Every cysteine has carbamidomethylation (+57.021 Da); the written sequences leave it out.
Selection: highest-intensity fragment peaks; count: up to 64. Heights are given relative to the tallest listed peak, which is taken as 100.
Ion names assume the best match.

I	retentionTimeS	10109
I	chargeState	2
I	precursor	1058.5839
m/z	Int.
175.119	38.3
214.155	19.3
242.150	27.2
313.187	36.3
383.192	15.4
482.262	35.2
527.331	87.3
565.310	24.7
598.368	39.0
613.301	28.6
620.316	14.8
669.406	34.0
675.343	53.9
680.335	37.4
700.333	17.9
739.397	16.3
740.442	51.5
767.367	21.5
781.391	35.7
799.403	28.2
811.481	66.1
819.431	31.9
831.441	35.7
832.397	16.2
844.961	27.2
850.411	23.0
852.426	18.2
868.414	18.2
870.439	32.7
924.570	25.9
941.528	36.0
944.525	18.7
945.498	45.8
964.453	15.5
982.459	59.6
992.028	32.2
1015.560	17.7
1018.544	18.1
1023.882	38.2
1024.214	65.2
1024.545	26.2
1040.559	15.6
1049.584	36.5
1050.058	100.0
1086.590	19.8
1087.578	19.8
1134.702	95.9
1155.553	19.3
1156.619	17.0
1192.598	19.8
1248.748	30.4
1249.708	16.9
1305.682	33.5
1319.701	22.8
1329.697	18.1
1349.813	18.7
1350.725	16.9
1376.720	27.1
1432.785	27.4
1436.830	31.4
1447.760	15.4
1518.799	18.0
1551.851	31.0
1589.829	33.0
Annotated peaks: [(175.119, "y_1"), (527.331, "y_5"), (565.310, "b_6"), (598.368, "y_6"), (669.406, "y_7"), (680.335, "b_7"), (740.442, "y_8"), (767.367, "b_8"), (811.481, "y_9"), (844.961, "y_17 2+"), (850.411, "b_9-H2O"), (868.414, "b_9"), (924.570, "y_10"), (945.498, "y_20 2+"), (964.453, "b_10-H2O"), (982.459, "b_10"), (1049.584, "parent-H2O 2+"), (1134.702, "y_12"), (1192.598, "b_12"), (1248.748, "y_13"), (1305.682, "b_13"), (1376.720, "b_14"), (1436.830, "y_15"), (1447.760, "b_15"), (1518.799, "b_16"), (1551.851, "y_16"), (1589.829, "b_17")]
Peptide call: LLSGGHDSTNPLLAAAAPLAAR 99%
Elemental formula: C92H154N28O29; Calculated mass: 2115.1437 Da; Error: +4.5 ppm; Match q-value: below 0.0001; Measured neutral mass: 2115.153 Da; Order not fixed by the main ion series: S3-G5, P11-L12, P18-A21

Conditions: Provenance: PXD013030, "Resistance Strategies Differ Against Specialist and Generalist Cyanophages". Recorded for this sample: organism: Synechococcus; treatment: cyanophage infection. Enzyme: trypsin. Recorded with HCD fragmentation (instrument: Q Exactive).